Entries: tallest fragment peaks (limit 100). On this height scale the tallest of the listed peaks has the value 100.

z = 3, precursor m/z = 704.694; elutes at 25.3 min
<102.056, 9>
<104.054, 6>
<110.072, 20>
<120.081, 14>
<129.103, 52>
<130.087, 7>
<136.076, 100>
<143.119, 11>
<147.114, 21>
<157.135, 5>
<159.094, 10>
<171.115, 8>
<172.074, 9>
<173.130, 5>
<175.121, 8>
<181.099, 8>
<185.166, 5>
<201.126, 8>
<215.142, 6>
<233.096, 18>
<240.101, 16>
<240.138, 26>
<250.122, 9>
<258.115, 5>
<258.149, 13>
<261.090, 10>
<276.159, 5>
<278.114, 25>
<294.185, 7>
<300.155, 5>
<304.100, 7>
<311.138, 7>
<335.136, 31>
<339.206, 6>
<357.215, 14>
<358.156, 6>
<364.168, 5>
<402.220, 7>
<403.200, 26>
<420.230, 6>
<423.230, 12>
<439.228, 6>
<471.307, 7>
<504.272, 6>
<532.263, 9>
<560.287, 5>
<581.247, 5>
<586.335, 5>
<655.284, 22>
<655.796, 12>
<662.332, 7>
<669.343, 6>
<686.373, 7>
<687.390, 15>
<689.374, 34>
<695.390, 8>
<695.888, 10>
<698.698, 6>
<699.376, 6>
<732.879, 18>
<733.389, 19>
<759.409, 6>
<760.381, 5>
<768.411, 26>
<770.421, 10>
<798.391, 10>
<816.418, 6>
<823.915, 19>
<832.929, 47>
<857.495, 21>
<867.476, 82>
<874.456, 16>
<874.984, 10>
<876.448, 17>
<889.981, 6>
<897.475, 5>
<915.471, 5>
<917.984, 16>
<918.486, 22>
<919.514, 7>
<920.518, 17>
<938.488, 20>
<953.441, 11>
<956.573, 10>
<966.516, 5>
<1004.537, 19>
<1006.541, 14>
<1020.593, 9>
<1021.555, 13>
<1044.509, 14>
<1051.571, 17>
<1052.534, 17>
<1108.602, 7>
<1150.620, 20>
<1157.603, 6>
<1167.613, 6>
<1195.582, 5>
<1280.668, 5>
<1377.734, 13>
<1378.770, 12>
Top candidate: YNGIEASPLYHPPLHFEK (99%)
Modified residues: none
Molecular formula: C100H142N24O27
Share of listed intensity explained: 51%
Backbone bonds with an ion: 15 of 17
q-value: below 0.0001
Species: Acididesulfobacillus acetoxydans
Measured neutral mass: 2111.060 Da
Peak identities:
102.06  imm(E)
110.07  imm(H)
120.08  imm(F)
129.10  y(1)-H2O+
130.09  y(1)-NH3+
136.08  imm(Y)
143.12  int GI-CO
147.11  y(1)+
171.12  int GI
172.07  int NG
250.12  a(2)+
258.15  y(2)-H2O+
261.09  b(2)-NH3+
276.16  y(2)+
278.11  b(2)+
300.16  int GIE
335.14  b(3)+
423.23  y(3)+
560.29  y(4)+
689.37  y(11)++
698.70  p-H2O+++
732.88  y(12)++
759.41  y(13)-H2O++
768.41  y(13)++
770.42  y(6)+
823.92  y(14)-H2O++
832.93  y(14)++
867.48  y(7)+
917.98  y(16)++
918.49  y(16)++ isotope
1004.54  y(8)+
1167.61  y(9)+
1280.67  y(10)+
1377.73  y(11)+

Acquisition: Species sampled: Acididesulfobacillus acetoxydans. Sample details: strain: DSM 29876; material: cells; medium: anoxic basal medium with glycerol and yeast extract; time: mid-exponential phase; treatment: nitrate as electron acceptor (20 mM nitrate). The peptides result from digestion with trypsin. Acquisition details: instrument Orbitrap Exploris 480, fragmentation HCD.